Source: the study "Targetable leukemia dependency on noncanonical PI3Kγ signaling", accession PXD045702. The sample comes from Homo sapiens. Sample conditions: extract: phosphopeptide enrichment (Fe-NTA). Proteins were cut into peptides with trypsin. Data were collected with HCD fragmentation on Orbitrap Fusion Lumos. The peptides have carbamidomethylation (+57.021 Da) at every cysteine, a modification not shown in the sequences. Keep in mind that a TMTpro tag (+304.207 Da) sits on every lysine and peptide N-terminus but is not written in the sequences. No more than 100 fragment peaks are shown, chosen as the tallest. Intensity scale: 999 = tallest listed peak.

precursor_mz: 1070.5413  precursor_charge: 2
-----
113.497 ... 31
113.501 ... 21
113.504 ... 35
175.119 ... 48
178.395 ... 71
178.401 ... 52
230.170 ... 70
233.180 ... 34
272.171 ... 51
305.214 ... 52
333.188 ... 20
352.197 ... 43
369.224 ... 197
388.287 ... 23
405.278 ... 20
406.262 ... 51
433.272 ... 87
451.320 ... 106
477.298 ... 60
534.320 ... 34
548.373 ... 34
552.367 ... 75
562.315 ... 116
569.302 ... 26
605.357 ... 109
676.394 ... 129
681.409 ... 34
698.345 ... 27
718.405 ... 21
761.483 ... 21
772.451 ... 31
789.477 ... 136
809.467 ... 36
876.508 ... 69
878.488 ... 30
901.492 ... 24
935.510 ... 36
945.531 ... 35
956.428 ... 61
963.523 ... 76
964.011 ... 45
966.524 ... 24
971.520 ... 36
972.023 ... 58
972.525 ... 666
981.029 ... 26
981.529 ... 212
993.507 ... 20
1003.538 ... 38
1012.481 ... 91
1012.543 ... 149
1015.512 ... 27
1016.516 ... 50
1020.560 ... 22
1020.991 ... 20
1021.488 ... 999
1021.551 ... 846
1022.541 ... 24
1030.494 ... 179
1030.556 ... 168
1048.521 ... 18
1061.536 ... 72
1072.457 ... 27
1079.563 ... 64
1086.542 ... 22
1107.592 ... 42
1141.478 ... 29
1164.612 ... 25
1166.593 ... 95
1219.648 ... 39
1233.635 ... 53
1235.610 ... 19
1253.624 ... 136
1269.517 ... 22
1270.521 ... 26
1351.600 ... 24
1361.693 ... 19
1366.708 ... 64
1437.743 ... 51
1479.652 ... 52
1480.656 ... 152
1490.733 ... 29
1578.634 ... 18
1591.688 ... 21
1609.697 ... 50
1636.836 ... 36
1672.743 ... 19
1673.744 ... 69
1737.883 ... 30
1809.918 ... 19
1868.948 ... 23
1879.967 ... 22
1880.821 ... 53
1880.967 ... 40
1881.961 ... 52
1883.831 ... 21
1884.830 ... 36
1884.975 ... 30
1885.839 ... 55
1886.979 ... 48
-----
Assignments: 451.320 y1 +K; 552.367 y2 +T; 681.409 y3 +E; 809.467 y4 +Q; 1351.600 y10; 406.262 b1 +T; 477.298 b2 +A; 605.357 b3 +Q; 676.394 b4 +A; 789.477 b5 +L; 876.508 b6 +S; 1020.560 b8 +SG; 1107.592 b9 +S; 1164.612 b10 +G; 878.488 y5-98; 935.510 y6-98; 1022.541 y7-98; 1079.563 y8-98; 1166.593 y9-98; 1253.624 y10-98; 1366.708 y11-98; 1437.743 y12-98; 1636.836 y14-98; 772.451 b5-17; 945.531 b7-18; 1003.538 b8-17; 1233.635 b11-98; 1361.693 b12-98; 1490.733 b13-98; 1672.743 b14-17; 761.483 a5; 1021.551 prec-98^2; 1061.536 prec-18^2; 305.214 whole tag
Ranked matches:
#1 TAQALSSGSGS[+79.9663]QETK (almost certain, 99%)
Error: -1.2 ppm
Explained intensity: 35%
Source protein: Serine/threonine-protein kinase OSR1 (OXSR1, O95747)
Protein's organism: Homo sapiens
Observed mass: 2139.068 Da